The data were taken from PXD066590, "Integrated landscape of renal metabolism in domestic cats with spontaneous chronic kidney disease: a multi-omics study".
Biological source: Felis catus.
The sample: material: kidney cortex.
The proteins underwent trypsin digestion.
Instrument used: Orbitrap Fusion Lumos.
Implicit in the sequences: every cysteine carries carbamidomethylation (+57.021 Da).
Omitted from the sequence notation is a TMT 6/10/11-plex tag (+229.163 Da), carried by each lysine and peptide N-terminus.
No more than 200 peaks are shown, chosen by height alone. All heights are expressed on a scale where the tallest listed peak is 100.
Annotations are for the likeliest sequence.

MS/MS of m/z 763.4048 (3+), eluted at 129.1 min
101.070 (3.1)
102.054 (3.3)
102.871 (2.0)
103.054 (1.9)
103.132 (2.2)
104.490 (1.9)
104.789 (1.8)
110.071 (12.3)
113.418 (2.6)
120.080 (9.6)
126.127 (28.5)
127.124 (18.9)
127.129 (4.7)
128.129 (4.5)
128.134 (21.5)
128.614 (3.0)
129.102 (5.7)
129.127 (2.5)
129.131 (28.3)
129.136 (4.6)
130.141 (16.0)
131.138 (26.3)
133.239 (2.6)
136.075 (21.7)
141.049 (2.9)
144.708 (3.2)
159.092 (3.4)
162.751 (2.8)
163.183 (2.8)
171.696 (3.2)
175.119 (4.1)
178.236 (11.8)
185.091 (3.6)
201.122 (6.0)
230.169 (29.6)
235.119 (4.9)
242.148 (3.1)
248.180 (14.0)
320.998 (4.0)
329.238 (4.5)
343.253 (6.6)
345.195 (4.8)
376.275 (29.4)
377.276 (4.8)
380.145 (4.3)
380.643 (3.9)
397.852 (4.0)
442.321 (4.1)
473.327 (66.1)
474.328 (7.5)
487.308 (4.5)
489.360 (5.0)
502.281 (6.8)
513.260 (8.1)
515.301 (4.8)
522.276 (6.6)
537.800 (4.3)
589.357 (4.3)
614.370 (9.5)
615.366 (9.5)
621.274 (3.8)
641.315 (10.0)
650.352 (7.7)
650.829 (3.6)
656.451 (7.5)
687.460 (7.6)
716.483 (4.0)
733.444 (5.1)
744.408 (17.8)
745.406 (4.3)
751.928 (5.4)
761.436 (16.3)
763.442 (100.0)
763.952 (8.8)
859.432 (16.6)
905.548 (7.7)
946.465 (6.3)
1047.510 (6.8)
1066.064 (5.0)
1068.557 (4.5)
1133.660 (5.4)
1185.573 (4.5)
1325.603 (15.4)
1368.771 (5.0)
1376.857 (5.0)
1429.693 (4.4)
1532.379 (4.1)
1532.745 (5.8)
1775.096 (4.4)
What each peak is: 376.275 -> y1 +K, 473.327 -> y2 +P, 687.460 -> y4 +TI, 502.281 -> b3 +ASN, 615.366 -> b4 +L, 744.408 -> b5 +E, 859.432 -> b6 +N[Deamidated], 946.465 -> b7 +S, 1047.510 -> b8 +T, 1325.603 -> b10 +YD, 380.145 -> int(TYD), 102.054 -> imm. E, 136.075 -> imm. Y, 230.169 -> tag ion, 126.127 -> reporter ion, 127.124 -> reporter ion, 127.129 -> reporter ion, 128.129 -> reporter ion, 128.134 -> reporter ion, 129.127 -> reporter ion, 129.131 -> reporter ion, 129.136 -> reporter ion, 130.141 -> reporter ion, 131.138 -> reporter ion, 377.276 -> y1 iso1, 474.328 -> y2 iso1, 745.406 -> b5 iso1
Possible sequences:
- ASNLEN[Deamidated]STYDLYTIPK 0.99
Mods: deamidation on N6
Elemental formula: C97[13C]8H164N20[15N]2O34
Share of listed intensity explained: 50%
Cleavages seen: 10 of 15
Neutral mass: 2287.193 Da
Order taken from the database: A1-N3, Y9-D10, L11-Y12, T13-I14